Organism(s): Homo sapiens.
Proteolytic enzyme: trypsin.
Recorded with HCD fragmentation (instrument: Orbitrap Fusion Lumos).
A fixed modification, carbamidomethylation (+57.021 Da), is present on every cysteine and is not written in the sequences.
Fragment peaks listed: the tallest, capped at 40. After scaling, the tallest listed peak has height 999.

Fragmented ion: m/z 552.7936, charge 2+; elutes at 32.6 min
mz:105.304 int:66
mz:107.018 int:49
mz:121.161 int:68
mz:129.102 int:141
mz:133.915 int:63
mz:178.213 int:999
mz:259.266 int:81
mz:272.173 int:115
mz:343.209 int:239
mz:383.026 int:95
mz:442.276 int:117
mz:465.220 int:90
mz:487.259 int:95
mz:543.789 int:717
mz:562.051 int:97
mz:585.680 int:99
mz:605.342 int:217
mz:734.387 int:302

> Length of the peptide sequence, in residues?
Its length is 8 residues.

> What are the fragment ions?
- 272.173: y(2) +PR
- 343.209: y(3) +A
- 442.276: y(4) +V
- 605.342: y(5) +Y
- 734.387: y(6) +E
- 543.789: precursor-H2O^2

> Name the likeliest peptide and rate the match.
QK(gg)EYVAPR
Confidence in the match: very high